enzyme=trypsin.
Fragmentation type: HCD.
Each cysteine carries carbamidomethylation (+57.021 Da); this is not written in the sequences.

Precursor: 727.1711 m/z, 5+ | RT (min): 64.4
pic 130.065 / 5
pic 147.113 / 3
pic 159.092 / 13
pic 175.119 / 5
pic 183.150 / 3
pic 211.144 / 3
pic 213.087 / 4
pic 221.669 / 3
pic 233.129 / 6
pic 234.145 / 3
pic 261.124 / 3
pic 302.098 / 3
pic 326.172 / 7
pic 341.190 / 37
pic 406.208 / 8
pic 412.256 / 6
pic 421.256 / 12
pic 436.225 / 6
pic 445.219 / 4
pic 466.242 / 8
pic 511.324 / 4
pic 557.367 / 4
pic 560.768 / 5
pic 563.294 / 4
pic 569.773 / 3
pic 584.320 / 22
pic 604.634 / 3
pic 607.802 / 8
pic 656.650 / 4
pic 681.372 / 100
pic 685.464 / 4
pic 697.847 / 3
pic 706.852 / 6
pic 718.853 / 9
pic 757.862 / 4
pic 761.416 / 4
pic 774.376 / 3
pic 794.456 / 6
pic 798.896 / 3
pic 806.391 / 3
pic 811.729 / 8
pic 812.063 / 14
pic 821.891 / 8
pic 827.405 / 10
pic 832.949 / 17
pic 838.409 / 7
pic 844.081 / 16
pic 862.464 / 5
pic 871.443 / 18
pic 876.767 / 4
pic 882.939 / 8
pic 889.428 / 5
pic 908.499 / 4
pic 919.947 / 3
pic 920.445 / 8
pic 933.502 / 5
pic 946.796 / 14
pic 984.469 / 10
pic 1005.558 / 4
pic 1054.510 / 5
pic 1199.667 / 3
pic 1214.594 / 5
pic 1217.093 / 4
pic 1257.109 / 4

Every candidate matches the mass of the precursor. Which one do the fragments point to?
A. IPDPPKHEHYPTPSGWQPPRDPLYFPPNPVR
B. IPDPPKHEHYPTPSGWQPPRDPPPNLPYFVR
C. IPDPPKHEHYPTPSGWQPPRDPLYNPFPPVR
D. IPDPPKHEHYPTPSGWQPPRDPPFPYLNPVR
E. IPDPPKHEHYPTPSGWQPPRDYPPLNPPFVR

B, i.e. IPDPPKHEHYPTPSGWQPPRDPPPNLPYFVR.

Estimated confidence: 99%
Peak labels:
mz,ion
175.119,y1 +R
421.256,y3 +FV
584.320,y4 +Y
681.372,y5 +P
341.190,y5++
794.456,y6 +L
908.499,y7 +N
1005.558,y8 +P
1199.667,y10 +PP
832.949,y14++
211.144,b2 +IP
326.172,b3 +D
1214.594,b10
607.802,b10++
706.852,b12++ +PT
798.896,b14++ +PS
827.405,b15++ +G
920.445,b16++ +W
984.469,b17++ +Q
656.650,b17+++
1217.093,b21++
811.729,b21+++
844.081,b22+++ +P
946.796,b25+++ +PPN
697.847,b12-H2O++
1257.109,b22-NH3++
183.150,a2
213.087,internal PD
233.129,internal YP-CO
261.124,internal YP
406.208,internal PPPN
466.242,internal PPRD
563.294,internal PPRDP
159.092,Imm-W
812.063,b21+++ 13C